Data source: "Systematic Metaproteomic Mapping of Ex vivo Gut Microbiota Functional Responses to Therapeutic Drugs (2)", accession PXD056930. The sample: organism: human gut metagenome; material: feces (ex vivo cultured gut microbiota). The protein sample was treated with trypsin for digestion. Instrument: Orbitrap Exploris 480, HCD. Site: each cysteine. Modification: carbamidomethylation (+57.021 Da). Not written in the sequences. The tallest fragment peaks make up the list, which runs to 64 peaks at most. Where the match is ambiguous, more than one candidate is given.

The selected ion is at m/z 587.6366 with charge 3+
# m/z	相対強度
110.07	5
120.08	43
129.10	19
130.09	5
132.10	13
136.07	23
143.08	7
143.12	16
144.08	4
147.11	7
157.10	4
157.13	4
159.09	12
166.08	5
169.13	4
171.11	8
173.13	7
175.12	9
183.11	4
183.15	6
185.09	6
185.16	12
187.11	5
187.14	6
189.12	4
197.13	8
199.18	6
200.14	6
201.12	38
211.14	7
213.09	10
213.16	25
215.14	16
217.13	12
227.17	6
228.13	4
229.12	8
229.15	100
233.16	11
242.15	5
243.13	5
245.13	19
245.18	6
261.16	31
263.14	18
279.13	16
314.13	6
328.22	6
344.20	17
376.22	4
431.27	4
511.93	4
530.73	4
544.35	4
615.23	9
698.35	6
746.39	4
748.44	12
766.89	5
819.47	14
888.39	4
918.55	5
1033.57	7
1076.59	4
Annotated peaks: immonium F 120.08, immonium W 159.09, y1 175.12, a2 201.12, internal-VAG 228.13, b2 229.12, internal-PDT 314.13, y3 431.27, y4 544.35, y6 748.44, y13++ 766.89, y7 819.47, y8 918.55, y9 1033.57
Ranked matches:
- DLPDTWDVAGFIQKR, confident
Modifications: none | Chemical formula: C80H121N21O24 | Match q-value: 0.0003 | Measured neutral mass: 1759.888 Da | Order taken from the database: D1-L2, P3-W6, G10-F11, Q13-K14